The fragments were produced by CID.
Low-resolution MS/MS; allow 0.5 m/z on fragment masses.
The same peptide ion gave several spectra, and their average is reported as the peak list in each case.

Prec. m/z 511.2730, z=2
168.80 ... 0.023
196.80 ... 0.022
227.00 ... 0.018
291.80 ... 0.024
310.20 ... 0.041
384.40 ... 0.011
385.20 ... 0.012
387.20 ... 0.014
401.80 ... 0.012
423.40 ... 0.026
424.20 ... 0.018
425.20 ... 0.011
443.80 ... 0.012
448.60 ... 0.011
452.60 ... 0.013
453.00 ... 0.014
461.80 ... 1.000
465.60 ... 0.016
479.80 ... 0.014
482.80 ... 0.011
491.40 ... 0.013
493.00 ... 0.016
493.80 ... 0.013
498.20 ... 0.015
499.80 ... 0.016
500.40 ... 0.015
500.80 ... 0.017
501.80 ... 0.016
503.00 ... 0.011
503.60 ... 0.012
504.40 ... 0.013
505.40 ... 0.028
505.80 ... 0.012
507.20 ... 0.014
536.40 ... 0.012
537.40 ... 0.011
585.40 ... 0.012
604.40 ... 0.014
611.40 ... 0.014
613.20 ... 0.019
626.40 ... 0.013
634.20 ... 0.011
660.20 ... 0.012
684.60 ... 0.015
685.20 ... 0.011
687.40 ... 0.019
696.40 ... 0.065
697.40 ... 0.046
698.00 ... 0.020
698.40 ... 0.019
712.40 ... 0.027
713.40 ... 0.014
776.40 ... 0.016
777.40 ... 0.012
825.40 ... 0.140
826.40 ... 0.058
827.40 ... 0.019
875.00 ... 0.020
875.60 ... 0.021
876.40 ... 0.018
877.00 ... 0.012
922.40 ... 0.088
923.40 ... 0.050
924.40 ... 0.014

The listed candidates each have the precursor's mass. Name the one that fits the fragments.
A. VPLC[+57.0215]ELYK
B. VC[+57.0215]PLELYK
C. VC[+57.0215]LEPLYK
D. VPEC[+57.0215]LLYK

Answer D: VPEC[+57.0215]LLYK. Matched b and y fragment ions: 8 for A, 6 for B, 7 for C and 10 for D.

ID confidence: high
Marked peaks:
m/z 310.20: y2
m/z 423.40: y3
m/z 696.40: y5
m/z 825.40: y6
m/z 922.40: y7
m/z 461.80: y7^2+
m/z 712.40: b6
m/z 875.60: b7
m/z 713.40: b6 isotope
m/z 826.40: y6 isotope
m/z 923.40: y7 isotope